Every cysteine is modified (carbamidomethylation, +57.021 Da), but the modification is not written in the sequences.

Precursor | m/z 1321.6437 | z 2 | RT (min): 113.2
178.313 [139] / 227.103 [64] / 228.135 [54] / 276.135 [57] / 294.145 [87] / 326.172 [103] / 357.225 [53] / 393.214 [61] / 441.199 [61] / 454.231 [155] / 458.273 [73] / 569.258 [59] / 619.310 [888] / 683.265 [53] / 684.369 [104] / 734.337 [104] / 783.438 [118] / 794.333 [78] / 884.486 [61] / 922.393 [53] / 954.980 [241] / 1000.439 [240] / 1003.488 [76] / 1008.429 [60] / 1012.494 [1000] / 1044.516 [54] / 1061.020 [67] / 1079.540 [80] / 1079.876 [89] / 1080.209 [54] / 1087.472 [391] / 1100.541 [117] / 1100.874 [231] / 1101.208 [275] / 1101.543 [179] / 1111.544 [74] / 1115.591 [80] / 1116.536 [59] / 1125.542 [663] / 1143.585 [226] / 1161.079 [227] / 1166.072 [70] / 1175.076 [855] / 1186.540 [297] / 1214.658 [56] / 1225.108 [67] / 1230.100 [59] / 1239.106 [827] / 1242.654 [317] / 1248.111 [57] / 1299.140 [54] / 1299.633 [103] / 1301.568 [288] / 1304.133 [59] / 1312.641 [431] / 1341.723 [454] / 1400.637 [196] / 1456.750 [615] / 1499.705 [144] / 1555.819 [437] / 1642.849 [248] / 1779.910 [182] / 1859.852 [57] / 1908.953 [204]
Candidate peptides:
  ISRTPEVTCVVVDVSHEDPEVQF - 99%
Modifications: only the fixed ones | Monoisotopic mass: 2641.2694 Da | Precursor error: +1.3 ppm | Matched intensity: 84% | Backbone bonds with an ion: 19 of 22 | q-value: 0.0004 | Neutral mass: 2641.273 Da | Specificity: one end was not made by the enzyme
Interpreted peaks:
294.15,y(2)+ +QF
393.21,y(3)+ +V
619.31,y(5)+ +PE
734.34,y(6)+ +D
1000.44,y(8)+ +HE
1087.47,y(9)+ +S
1186.54,y(10)+ +V
1301.57,y(11)+ +D
1400.64,y(12)+ +V
1499.71,y(13)+ +V
1859.85,y(16)+ +TCV
357.23,b(3)+ +ISR
458.27,b(4)+ +T
684.37,b(6)+ +PE
783.44,b(7)+ +V
884.49,b(8)+ +T
1044.52,b(9)+ +C
1143.59,b(10)+ +V
1242.65,b(11)+ +V
1341.72,b(12)+ +V
1456.75,b(13)+ +D
1555.82,b(14)+ +V
1642.85,b(15)+ +S
1779.91,b(16)+ +H
1908.95,b(17)+ +E
954.98,b(17)++
1012.49,b(18)++ +D
1061.02,b(19)++ +P
1125.54,b(20)++ +E
1175.08,b(21)++ +V
1239.11,b(22)++ +Q
276.14,y(2)-H2O+
1003.49,b(18)-H2O++
1116.54,b(20)-H2O++
1166.07,b(21)-H2O++
1230.10,b(22)-H2O++
1115.59,a(10)+
1214.66,a(11)+
1312.64,parent-H2O++
227.10,internal PE
228.14,internal VQ
326.17,internal PEV
441.20,internal DPEV
454.23,internal PEVQ

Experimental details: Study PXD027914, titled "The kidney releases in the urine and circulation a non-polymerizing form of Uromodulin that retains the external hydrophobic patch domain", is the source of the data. The sample was prepared from Homo sapiens. Experimental condition: method: Orbitrap Fusion Lumos, chymotrypsin digest, EThcD. The proteins were cleaved with chymotrypsin. For these spectra the fragmentation method was HCD.